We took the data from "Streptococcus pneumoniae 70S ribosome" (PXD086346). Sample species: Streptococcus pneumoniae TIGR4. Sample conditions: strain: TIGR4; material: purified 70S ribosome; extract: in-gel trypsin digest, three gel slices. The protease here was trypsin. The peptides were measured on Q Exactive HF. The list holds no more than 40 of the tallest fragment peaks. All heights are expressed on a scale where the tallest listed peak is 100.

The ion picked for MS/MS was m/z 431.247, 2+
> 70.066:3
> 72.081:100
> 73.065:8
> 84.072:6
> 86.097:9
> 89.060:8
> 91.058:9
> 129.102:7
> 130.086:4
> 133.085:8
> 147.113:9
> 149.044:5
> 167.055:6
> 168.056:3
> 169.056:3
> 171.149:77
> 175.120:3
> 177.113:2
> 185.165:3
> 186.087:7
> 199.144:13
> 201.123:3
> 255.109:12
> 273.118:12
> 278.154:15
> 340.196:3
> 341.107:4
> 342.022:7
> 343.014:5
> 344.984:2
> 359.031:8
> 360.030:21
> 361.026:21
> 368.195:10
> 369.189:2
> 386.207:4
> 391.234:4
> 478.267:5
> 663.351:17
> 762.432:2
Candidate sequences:
- VVGQSIMK (prob. 99%)
Calculated mass: 860.4790 Da
Bonds covered: 5 of 7
Organism: Streptococcus pneumoniae
Precursor neutral mass: 860.479 Da
Ions assigned: 72.081 imm. V; 86.097 imm. L/I; 129.102 y(1)-H2O; 130.086 y(1)-NH3; 147.113 y(1); 171.149 a(2); 186.087 internal-GQ; 199.144 b(2); 201.123 internal-SI; 255.109 internal-GQS-H2O; 273.118 internal-GQS; 278.154 y(2); 391.234 y(3); 478.267 y(4); 663.351 y(6)